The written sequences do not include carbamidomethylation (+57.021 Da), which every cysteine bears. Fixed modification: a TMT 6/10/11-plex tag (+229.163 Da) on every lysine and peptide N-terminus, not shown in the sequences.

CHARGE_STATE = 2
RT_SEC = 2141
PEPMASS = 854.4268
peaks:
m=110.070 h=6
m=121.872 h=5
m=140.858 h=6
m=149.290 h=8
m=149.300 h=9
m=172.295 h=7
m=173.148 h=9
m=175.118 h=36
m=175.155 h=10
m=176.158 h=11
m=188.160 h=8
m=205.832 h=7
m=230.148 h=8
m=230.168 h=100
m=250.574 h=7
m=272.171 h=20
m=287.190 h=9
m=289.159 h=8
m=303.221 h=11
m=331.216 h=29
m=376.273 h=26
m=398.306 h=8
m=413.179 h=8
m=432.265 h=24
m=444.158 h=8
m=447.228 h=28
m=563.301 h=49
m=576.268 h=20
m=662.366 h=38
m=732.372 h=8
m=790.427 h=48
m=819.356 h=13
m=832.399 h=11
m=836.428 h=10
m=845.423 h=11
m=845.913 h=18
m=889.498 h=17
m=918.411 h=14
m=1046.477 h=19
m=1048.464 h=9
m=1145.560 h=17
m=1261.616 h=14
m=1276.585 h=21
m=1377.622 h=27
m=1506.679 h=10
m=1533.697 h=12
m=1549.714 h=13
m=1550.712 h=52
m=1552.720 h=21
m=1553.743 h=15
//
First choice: TTMVQVNEETGNR
Estimated confidence: confident, 99%
Modifications: only the fixed ones
Elemental formula: C66[13C]4H119N20[15N]O26S
Precursor mass error: -4.1 ppm
Cleavages seen: 10 of 12
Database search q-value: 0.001
Peptide ends: one end was not made by the enzyme
Order taken from the database: N7-E8, T10-G11
Explained peaks:
175.118 y1
230.168 intact tag
289.159 y2
303.221 a1
331.216 b1
432.265 b2
447.228 y4
563.301 b3
576.268 y5
662.366 b4
790.427 b5
819.356 y7
845.423 p-H2O++
845.913 p-NH3++
889.498 b6
918.411 y8
1046.477 y9
1261.616 b9
1276.585 y11
1377.622 y12

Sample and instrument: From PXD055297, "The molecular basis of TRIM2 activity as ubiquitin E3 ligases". Species listed for the study: Homo sapiens and Mus musculus. Lysis, reduction/alkylation, SP3 trypsin digestion, TMT isobaric labelling, pooling, offline high pH reversed-phase fractionation; nanoLC C18 with DDA on Orbitrap Fusion Lumos, positive mode. Sample details: method: TMT isobaric labelling, high pH reversed-phase fractionation, nanoLC-MS/MS DDA; fraction: fraction 7. The proteins had been digested by trypsin. Note that fragmentation was by HCD.